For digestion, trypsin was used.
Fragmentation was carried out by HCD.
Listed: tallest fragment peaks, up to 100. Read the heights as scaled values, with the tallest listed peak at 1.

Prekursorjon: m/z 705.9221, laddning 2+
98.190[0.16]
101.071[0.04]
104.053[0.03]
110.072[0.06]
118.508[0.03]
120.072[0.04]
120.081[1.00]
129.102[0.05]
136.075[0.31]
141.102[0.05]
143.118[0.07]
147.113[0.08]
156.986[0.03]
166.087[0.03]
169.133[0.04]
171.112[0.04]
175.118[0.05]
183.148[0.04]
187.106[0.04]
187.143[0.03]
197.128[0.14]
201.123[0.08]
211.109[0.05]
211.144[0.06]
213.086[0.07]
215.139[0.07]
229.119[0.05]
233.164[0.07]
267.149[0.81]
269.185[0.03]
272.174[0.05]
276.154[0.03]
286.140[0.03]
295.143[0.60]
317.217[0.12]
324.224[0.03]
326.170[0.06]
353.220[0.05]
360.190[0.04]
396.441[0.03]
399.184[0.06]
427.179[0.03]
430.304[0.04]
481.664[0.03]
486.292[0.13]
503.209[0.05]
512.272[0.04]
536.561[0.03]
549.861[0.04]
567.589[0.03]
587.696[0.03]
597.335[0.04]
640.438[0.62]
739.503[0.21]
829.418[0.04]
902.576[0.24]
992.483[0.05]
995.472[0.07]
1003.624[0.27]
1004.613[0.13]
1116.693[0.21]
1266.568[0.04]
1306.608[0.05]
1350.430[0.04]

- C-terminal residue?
  The residue is lysine (K).

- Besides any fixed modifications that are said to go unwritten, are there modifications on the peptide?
  No reportable modification.

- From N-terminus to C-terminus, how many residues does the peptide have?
  A total of 12 residues.

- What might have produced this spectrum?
  FFLTYVPLLGLK, 99%

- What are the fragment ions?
  - immonium F, 120.08
- a2, 267.15
- y6, 640.44
- b2, 295.14
- immonium Y, 136.08
- y9, 1003.62
- y8, 902.58
- y10, 1116.69
- y7, 739.50
- int VP, 197.13
- y3, 317.22
- y1, 147.11
- int LG-CO, 143.12
- int LT, 215.14
- int PL, 211.14
- y1-H2O, 129.10
- int VP-CO, 169.13
- int PL-CO, 183.15
- int LG, 171.11
- y4, 430.30
- int YVP, 360.19
- y10-H2O²⁺, 549.86
- int LT-CO, 187.14

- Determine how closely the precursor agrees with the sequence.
  Computed m/z 705.9234, giving -1.9 ppm error.

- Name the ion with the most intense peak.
  m/z 120.081: immonium F, the immonium ion of phenylalanine.

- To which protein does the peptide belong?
  Acyl-CoA (8-3)-desaturase (FADS1, O60427), residues 306 to 317.